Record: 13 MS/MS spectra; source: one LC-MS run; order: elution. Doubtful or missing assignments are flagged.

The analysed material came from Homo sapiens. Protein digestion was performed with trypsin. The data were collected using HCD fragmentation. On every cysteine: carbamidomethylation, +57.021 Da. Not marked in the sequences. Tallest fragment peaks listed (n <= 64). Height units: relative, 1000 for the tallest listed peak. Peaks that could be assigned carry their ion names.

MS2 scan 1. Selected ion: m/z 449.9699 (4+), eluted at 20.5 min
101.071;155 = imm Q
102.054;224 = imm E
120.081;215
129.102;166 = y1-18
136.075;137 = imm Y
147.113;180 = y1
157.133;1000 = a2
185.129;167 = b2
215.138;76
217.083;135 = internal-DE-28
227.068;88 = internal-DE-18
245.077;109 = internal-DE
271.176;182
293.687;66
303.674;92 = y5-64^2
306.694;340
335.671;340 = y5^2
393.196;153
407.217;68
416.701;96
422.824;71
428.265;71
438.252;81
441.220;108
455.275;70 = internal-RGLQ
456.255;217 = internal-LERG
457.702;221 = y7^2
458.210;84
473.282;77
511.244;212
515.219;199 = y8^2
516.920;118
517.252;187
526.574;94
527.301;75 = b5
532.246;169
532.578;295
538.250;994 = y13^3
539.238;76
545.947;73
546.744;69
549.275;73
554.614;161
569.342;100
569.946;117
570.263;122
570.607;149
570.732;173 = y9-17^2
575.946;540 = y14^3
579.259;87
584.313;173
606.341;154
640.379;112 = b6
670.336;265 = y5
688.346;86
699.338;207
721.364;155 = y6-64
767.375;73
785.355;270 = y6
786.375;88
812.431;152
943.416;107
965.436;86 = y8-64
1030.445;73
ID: ALERGLQDEDGYRM(+15.99)K
Reliability: 99%

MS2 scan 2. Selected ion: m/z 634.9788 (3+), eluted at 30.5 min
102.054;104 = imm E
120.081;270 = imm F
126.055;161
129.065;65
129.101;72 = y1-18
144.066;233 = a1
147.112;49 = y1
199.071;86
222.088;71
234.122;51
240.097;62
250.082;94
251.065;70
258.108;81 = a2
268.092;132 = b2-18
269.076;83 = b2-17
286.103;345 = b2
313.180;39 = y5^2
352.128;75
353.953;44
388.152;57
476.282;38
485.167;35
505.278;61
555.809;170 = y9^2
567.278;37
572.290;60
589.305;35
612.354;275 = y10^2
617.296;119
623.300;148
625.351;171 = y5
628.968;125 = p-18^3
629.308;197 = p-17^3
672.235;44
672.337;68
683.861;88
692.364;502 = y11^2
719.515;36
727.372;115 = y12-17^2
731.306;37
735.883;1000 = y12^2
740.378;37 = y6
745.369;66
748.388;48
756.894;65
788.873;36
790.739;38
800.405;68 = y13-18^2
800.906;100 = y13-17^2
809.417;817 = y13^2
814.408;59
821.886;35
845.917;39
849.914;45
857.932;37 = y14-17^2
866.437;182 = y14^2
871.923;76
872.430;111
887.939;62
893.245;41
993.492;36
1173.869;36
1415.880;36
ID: (+42.01)-ENFSCLTRLDHNRAK
Reliability: 99%

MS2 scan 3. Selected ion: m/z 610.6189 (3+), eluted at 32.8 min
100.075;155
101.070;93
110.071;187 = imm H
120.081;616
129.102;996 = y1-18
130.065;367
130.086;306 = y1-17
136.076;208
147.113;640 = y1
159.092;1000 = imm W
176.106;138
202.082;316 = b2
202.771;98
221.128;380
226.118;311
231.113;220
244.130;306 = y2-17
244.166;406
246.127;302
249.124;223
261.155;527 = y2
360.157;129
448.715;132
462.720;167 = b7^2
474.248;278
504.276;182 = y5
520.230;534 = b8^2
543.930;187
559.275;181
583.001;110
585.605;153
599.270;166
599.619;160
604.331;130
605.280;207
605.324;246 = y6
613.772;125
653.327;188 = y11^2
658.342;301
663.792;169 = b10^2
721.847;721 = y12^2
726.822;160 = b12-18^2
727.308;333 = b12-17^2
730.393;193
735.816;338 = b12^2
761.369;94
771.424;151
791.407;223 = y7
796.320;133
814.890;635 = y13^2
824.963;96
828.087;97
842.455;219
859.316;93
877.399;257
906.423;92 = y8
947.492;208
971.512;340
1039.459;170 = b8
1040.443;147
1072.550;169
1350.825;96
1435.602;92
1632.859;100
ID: SNWHRGWDWTSGVNK
Reliability: 99%

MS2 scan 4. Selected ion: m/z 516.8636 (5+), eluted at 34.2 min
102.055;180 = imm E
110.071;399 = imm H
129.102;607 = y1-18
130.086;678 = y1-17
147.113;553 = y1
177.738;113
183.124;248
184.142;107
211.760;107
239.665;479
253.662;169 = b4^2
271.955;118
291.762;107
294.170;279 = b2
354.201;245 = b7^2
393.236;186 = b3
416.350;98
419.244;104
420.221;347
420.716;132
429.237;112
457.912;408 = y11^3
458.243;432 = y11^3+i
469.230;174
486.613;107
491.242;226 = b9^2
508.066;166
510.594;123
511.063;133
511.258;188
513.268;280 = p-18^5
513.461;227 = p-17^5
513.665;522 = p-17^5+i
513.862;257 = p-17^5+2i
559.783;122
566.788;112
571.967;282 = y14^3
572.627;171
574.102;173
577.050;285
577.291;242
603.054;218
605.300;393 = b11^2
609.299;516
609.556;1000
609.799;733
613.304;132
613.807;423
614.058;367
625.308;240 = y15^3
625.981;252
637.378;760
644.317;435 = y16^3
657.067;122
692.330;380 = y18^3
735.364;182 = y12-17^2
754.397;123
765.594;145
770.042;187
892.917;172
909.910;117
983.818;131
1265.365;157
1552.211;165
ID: HRVIGSGCNLDSARFRYLMAEK
Reliability: 90%

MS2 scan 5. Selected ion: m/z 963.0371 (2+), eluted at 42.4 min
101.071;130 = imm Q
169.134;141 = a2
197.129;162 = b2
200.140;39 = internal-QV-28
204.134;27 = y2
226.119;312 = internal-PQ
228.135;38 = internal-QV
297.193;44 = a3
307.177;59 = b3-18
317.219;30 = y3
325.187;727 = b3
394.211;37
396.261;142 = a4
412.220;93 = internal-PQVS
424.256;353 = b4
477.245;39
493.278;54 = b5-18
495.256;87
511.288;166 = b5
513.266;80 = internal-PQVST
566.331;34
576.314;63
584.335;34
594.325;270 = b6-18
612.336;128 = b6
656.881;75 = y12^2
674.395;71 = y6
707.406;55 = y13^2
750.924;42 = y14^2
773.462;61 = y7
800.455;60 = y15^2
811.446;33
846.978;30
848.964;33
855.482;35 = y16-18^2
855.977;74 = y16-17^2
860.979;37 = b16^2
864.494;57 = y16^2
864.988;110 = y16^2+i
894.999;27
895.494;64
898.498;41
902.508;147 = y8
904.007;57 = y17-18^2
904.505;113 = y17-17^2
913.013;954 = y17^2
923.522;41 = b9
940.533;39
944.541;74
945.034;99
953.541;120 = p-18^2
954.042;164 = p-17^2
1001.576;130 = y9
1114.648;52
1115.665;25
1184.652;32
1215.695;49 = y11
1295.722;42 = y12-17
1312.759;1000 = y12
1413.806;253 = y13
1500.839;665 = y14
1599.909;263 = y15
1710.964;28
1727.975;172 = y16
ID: VPQVSTPTLVEVSRNLGK picked at isotope +1
Reliability: 90%

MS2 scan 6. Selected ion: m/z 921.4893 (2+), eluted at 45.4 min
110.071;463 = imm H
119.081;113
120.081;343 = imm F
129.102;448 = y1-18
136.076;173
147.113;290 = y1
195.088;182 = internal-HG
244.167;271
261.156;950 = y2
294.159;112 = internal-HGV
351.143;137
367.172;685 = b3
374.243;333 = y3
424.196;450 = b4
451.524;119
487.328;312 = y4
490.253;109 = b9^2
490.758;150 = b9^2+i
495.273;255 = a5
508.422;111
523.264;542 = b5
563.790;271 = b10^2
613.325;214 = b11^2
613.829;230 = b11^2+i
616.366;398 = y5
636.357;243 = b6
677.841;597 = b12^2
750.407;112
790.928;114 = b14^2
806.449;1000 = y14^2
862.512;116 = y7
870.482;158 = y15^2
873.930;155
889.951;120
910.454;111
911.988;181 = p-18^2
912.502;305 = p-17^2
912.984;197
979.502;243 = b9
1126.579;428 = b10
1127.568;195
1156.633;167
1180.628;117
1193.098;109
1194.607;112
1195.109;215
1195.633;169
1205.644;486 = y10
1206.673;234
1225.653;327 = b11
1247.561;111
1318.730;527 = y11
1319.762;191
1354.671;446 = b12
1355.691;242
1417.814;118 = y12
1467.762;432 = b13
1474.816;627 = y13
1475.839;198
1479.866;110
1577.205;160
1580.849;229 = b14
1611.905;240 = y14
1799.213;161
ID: TQHGVLSQQFVELINK picked at isotope +1
Reliability: 90%

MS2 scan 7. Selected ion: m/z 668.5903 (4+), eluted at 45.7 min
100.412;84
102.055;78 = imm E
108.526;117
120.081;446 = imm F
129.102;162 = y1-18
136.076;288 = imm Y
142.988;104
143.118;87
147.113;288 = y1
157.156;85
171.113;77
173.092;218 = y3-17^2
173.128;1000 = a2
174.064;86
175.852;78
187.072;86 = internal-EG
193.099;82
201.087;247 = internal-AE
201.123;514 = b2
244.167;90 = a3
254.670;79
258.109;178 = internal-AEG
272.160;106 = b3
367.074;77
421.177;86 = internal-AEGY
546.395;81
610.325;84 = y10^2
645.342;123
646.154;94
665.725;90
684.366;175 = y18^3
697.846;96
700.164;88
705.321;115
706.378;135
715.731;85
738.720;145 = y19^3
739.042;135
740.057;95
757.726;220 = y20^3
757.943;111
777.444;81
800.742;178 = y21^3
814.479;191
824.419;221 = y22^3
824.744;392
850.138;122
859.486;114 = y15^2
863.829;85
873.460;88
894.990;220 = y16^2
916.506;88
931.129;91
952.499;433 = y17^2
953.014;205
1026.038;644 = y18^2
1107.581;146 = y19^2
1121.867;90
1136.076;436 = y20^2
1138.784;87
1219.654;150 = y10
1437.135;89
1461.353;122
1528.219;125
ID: SLAEGYFDAAGRLTPEFSQRLTNK
Reliability: 90%

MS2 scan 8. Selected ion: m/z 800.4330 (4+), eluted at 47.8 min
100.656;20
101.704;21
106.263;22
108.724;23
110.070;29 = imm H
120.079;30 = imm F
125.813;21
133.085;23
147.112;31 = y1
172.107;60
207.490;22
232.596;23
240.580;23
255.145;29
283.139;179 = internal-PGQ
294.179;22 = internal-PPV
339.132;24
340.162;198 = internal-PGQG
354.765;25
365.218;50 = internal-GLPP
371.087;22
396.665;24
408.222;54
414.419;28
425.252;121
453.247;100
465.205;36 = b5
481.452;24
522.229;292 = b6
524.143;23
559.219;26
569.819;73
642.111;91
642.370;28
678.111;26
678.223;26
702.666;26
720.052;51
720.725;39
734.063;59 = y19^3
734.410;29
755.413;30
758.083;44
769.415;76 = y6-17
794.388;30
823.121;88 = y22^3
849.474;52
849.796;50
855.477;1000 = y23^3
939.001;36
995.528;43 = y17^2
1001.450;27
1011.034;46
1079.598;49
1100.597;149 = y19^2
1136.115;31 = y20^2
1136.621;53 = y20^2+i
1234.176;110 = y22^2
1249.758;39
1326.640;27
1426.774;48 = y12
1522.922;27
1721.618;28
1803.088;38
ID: (-17.03)-QAPGQGLPPVAPILNAHQPSTQRAEIHFLK
Reliability: 90%

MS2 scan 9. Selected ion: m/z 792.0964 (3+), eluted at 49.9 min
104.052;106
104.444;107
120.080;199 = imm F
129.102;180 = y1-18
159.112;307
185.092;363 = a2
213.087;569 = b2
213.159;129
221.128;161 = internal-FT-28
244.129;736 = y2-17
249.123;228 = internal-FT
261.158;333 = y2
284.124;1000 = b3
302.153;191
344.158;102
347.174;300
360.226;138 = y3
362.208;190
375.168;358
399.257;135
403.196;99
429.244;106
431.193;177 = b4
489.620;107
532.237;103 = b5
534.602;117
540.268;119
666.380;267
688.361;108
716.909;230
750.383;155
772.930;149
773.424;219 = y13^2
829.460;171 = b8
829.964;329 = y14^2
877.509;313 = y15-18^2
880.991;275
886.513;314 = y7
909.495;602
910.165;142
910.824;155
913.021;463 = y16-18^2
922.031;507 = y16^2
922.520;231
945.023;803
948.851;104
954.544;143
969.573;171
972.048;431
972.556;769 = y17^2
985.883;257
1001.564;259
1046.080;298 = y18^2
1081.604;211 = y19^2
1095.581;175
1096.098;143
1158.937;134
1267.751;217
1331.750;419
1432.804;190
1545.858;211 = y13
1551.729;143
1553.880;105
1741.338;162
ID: DPAFTALLTTQTQ(+0.98)VQREIVNK
Reliability: 40%
Runners-up: DPAFTALLTTQ(+0.98)TQVQREIVNK (prob. 35%); DPAFTALLTTQTQVQ(+0.98)REIVNK (prob. 15%)
The peaks do not settle the modification site.

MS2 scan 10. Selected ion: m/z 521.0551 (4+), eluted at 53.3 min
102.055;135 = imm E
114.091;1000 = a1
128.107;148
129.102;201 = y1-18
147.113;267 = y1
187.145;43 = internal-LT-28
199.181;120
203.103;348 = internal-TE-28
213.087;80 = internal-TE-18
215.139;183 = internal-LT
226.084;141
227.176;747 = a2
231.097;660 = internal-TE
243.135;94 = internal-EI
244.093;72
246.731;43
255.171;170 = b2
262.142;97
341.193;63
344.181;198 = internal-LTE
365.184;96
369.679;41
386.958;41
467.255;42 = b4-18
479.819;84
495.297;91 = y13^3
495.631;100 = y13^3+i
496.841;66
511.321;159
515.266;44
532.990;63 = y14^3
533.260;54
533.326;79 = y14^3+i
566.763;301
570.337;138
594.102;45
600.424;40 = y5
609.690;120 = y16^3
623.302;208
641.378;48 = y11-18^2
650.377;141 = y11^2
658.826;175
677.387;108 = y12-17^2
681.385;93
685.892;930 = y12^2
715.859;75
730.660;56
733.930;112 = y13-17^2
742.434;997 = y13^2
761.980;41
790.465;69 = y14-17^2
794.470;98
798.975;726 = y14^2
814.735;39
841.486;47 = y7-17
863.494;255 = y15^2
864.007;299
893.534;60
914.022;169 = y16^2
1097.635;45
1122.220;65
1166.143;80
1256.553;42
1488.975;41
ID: (+42.01)-VLTEIIASRTPEELRAIK
Reliability: 90%

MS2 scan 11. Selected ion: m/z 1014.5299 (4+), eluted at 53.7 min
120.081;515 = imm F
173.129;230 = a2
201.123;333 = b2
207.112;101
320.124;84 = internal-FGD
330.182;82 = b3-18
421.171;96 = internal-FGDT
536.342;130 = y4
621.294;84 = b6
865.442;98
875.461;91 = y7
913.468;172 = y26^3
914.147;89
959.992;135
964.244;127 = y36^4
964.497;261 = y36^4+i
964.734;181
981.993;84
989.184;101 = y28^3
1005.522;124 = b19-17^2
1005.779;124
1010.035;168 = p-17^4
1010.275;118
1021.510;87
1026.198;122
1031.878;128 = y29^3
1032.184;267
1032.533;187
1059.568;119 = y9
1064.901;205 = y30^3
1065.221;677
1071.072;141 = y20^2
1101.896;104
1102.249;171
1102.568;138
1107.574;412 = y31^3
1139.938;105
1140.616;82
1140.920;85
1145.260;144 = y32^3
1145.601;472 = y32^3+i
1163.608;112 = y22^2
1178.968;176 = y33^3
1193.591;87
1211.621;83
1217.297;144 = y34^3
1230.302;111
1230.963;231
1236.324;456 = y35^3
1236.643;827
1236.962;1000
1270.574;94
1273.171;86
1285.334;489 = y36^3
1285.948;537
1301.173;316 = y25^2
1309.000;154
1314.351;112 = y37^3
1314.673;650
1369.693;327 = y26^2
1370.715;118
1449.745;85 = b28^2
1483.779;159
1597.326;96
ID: LSFGDTLQVQNIHGAFNALGGADRLTSNPLASHDYILK picked at isotope +1
Reliability: 75%
Runners-up: LSFGDTLQVQN(+0.98)IHGAFNALGGADRLTSNPLASHDYILK (prob. 10%); none of these (prob. 15%)

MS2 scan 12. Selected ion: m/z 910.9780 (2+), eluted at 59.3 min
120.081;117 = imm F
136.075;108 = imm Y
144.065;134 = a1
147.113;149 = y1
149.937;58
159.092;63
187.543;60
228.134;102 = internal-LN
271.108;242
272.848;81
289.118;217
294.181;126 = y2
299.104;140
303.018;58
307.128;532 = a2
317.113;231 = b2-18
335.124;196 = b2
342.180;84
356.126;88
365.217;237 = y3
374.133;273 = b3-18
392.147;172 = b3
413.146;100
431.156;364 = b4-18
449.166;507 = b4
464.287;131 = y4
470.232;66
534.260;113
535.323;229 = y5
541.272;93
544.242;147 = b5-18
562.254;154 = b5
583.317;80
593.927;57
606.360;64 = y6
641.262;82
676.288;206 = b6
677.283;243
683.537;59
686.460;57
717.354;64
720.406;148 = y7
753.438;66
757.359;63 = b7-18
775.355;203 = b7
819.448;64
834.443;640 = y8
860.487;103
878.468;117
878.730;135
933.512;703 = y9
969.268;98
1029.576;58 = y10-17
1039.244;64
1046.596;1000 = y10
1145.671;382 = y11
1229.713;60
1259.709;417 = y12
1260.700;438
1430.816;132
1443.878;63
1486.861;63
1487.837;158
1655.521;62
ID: (+42.01)-EYGGLNVLVNNAAVAFK
Reliability: 99%

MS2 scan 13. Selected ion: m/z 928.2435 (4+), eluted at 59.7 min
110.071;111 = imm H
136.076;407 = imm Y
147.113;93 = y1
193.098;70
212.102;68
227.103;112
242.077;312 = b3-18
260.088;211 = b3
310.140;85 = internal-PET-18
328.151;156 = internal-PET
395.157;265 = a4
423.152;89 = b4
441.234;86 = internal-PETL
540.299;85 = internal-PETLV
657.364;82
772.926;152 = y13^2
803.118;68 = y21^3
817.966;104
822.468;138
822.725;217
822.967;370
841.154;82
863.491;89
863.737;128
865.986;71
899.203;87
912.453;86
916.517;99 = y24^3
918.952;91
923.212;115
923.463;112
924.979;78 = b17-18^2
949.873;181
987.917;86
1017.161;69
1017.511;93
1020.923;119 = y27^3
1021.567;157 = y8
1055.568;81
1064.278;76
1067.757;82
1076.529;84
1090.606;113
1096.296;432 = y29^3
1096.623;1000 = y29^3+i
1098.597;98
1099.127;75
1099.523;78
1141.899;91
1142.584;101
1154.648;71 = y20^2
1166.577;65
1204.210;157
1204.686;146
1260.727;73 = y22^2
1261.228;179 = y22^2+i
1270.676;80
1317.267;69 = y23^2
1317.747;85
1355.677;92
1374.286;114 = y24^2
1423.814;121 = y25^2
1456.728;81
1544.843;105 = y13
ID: DSGYPETLVNLIVLSQHLGKPPEVTNRYLSQLK picked at isotope +1
Reliability: 70%
Runners-up: DSGYPETLVNLIVLSQ(+0.98)HLGKPPEVTNRYLSQLK (prob. 10%); DSGYPETLVN(+0.98)LIVLSQHLGKPPEVTNRYLSQLK (prob. 5%)